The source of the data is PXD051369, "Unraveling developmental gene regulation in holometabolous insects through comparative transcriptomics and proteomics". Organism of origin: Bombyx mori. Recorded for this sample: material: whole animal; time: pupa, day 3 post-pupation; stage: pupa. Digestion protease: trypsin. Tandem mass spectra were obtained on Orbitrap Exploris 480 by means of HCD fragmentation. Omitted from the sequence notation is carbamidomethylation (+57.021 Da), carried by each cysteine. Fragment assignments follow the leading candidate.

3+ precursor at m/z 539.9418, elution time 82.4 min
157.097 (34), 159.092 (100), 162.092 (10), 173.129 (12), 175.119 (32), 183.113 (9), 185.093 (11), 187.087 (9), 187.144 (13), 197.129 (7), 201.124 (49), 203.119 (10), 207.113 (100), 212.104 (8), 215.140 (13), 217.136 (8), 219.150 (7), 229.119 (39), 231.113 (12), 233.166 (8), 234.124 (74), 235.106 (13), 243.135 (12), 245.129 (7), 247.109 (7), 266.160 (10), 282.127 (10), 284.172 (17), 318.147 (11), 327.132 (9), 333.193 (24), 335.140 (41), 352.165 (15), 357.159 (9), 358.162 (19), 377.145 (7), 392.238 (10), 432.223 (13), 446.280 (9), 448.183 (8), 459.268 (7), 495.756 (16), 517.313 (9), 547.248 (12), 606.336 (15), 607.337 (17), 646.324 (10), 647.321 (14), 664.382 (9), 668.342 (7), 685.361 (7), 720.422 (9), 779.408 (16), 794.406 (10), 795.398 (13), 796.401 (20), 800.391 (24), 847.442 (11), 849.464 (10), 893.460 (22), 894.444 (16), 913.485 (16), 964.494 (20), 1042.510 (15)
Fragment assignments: 284.172 = y2, 685.361 = y6, 800.391 = y7, 913.485 = y8, 1042.510 = y9, 235.106 = b2, 266.160 = y2-18, 668.342 = y6-17, 207.113 = a2
Candidate: SFIDIEIDQSSVHK
Match confidence: high, 90%
Lower-ranked matches: none close
Modifications: none | Theoretical neutral mass: 1616.8046 Da | Error: -0.6 ppm | Backbone bonds with an ion: 6 of 13 | Order not shown by the fragments: S1-F2, I3-I5, Q9-V12, H13-K14